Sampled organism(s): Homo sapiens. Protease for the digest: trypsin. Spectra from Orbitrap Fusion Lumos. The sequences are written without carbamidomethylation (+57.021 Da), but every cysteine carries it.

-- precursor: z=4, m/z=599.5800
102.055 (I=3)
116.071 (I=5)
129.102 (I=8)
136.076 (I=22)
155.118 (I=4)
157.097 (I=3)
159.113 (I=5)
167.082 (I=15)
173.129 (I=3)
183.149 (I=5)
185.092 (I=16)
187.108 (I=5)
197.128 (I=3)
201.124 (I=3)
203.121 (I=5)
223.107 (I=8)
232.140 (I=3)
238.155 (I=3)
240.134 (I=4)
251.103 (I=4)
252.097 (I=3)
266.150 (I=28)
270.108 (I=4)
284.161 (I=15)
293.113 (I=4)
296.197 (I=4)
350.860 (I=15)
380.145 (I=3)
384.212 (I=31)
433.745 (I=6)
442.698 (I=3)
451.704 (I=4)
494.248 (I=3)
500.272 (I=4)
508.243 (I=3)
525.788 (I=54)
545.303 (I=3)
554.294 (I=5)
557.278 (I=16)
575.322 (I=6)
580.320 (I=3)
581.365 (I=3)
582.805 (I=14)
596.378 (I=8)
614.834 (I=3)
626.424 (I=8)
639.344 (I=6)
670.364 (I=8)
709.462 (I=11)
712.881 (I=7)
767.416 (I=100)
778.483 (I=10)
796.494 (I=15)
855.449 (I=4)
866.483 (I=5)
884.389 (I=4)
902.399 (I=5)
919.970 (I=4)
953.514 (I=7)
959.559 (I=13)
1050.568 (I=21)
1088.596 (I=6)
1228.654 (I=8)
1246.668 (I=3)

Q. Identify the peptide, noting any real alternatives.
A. KPGISLLSYEASVPSVPISTHGR - confident, 99%

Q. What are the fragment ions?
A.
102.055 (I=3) E immonium
116.071 (I=5) none
129.102 (I=8) none
136.076 (I=22) Y immonium
155.118 (I=4) none
157.097 (I=3) int(PS-CO)
159.113 (I=5) int(SV-CO)
167.082 (I=15) int(PS-H2O)
173.129 (I=3) int(IS-CO)
183.149 (I=5) none
185.092 (I=16) int(PS)
187.108 (I=5) int(SV)
197.128 (I=3) int(VP)
201.124 (I=3) int(IS)
203.121 (I=5) none
223.107 (I=8) int(SY-CO)
232.140 (I=3) y(2)
238.155 (I=3) none
240.134 (I=4) none
251.103 (I=4) int(SY)
252.097 (I=3) none
266.150 (I=28) b(3)-NH3
270.108 (I=4) none
284.161 (I=15) int(SVP)
293.113 (I=4) int(YE)
296.197 (I=4) none
350.860 (I=15) y(10)+++
380.145 (I=3) int(SYE)
384.212 (I=31) y(7)++
433.745 (I=6) y(8)++
442.698 (I=3) none
451.704 (I=4) none
494.248 (I=3) none
500.272 (I=4) none
508.243 (I=3) none
525.788 (I=54) y(10)++
545.303 (I=3) none
554.294 (I=5) none
557.278 (I=16) y(5)
575.322 (I=6) y(11)++
580.320 (I=3) b(11)++
581.365 (I=3) int(PGISLL)
582.805 (I=14) none
596.378 (I=8) b(6)
614.834 (I=3) b(12)-H2O++
626.424 (I=8) none
639.344 (I=6) none
670.364 (I=8) y(6)
709.462 (I=11) b(7)
712.881 (I=7) none
767.416 (I=100) y(7)
778.483 (I=10) b(8)-H2O
796.494 (I=15) b(8)
855.449 (I=4) none
866.483 (I=5) y(8)
884.389 (I=4) none
902.399 (I=5) none
919.970 (I=4) none
953.514 (I=7) y(9)
959.559 (I=13) b(9)
1050.568 (I=21) y(10)
1088.596 (I=6) b(10)
1228.654 (I=8) b(12)-H2O
1246.668 (I=3) b(12)

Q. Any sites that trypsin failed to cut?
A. Missed cleavages: none.

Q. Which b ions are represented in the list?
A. b6, b7, b8, b9, b10, b11 and b12.